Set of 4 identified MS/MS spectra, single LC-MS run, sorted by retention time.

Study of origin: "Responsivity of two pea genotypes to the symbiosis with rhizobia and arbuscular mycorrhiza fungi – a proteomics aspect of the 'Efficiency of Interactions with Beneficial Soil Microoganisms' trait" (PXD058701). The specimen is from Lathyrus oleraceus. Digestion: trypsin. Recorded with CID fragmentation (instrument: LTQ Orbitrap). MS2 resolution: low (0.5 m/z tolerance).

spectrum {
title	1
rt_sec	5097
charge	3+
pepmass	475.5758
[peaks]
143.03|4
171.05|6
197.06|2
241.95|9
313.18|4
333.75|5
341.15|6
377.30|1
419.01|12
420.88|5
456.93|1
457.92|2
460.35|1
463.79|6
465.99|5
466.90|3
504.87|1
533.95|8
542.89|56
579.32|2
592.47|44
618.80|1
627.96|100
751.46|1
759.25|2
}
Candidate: GLAVEDSSSPHGLR
Match probability: 99%
Mods: none; Elemental formula: C59H97N19O22; Error: +0.0 ppm
Peak annotations: a2 143.03, b2 171.05, b3 or y4(2+) 241.95, y6(2+) 333.75, b4 341.15, y12(3+) 419.01, y8(2+) 420.88, y10-H2O(2+) 533.95, y10(2+) 542.89, y5 579.32, y11(2+) 592.47, y12(2+) 627.96, b8 759.25

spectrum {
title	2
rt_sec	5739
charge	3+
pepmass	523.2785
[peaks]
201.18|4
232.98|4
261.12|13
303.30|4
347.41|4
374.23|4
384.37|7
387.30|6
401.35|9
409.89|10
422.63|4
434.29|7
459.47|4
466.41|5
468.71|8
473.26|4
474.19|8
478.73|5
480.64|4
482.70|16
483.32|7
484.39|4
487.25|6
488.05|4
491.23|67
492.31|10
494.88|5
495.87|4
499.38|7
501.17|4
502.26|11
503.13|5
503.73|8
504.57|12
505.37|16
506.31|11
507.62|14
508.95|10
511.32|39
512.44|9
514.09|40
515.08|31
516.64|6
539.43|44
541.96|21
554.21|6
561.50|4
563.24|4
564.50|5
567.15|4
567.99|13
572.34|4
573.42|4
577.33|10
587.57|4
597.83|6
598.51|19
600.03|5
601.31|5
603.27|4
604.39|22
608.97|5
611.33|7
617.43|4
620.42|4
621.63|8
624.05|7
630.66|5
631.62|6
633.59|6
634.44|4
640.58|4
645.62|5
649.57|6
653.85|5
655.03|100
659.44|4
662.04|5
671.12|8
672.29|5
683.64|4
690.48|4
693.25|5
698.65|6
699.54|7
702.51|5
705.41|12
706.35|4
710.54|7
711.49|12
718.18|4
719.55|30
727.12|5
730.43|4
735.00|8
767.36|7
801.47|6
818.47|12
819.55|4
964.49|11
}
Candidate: MREIAEAYLGSTVK
Match probability: 99%
Mods: none; Elemental formula: C68H114N18O22S; Error: +3.9 ppm
Peak annotations: b7(2+) 401.35, y4 434.29, b8(2+) 482.70, y5 491.23, y5 iso1 492.31, a4 502.26, b9(2+) 539.43, b10(2+) 567.99, b5 601.31, y6 604.39, b13(2+) 711.49, b6 730.43, y7 767.36, b7 801.47, b8 964.49

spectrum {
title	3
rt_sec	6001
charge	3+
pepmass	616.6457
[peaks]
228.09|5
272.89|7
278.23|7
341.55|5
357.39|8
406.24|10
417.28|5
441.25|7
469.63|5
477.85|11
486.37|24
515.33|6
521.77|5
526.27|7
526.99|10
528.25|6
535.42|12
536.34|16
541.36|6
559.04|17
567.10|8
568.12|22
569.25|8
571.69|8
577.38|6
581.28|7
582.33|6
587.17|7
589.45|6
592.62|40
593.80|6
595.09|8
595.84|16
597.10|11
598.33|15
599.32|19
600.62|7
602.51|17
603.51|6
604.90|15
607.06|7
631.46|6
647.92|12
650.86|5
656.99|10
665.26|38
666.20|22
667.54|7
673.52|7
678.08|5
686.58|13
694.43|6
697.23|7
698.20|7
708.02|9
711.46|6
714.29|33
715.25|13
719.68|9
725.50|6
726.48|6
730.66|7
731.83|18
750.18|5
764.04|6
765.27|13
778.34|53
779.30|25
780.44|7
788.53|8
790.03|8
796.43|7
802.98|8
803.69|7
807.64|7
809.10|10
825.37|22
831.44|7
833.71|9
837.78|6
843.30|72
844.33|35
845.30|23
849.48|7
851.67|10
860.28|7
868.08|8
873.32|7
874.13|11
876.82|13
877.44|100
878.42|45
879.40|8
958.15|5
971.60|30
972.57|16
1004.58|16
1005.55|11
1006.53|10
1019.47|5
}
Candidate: SRYEEIVKEVSSYMK
Match probability: 99%
Mods: none; Elemental formula: C81H130N20O27S; Error: +1.0 ppm
Peak annotations: y2 278.23, y3 441.25, y8(2+) 486.37, y4 528.25, b9(2+) or b14(3+) 568.12, y10(2+) 592.62, y11-H2O(2+) 647.92, y11(2+) 656.99, b5 665.26, y6 714.29, y6 iso1 715.25, b6 778.34, b6 iso1 779.30, y13(2+) 802.98, y7-H2O 825.37, y7 843.30, y7 iso1 844.33, b14(2+) 851.67, b7 877.44, b7 iso1 878.42, y8 971.60, y8 iso1 972.57

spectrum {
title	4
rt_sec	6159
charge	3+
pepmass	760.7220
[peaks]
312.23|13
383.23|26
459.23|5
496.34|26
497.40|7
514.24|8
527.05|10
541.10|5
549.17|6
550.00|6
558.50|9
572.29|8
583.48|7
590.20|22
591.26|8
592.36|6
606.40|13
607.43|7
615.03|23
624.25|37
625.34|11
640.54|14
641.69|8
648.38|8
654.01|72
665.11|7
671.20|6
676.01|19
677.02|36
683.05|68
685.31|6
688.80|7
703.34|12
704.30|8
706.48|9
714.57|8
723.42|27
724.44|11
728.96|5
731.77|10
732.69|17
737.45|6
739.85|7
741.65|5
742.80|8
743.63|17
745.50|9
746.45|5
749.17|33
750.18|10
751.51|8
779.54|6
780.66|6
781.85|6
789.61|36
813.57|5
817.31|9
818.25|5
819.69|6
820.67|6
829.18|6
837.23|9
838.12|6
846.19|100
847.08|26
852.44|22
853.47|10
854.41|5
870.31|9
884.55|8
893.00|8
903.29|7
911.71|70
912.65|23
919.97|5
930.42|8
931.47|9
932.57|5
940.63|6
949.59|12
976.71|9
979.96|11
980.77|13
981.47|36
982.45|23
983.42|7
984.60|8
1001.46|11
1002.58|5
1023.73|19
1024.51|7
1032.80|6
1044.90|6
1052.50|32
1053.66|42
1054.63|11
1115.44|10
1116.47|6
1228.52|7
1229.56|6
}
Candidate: SFSHMLNLANLAEEVQIAHR
Match probability: 99%
Mods: none; Elemental formula: C99H158N30O30S; Error: -1.7 ppm
Peak annotations: y2 312.23, y3 383.23, b4 459.23, y4 496.34, y4 iso1 497.40, b5-H2O 572.29, y10(2+) 583.48, b5 590.20, b5 iso1 591.26, b11(2+) 615.03, y5 624.25, y5 iso1 625.34, y11(2+) 640.54, y17(3+) 654.01, y12(2+) 676.01, y18(3+) 683.05, b6-H2O 685.31, b6 703.34, y6 723.42, y6 iso1 724.44, y13(2+) 732.69, y14(2+) 789.61, b7 817.31, b7 iso1 818.25, y15(2+) 846.19, y7 852.44, y7 iso1 853.47, b16(2+) 893.00, y16(2+) 911.71, b8 930.42, b17(2+) 949.59, y17(2+) 979.96, y8 981.47, y8 iso1 982.45, b9 1001.46, b9 iso1 1002.58, y18(2+) 1023.73, y9 1052.50, b19(2+) 1053.66, b10 1115.44, b10 iso1 1116.47, b11 1228.52, b11 iso1 1229.56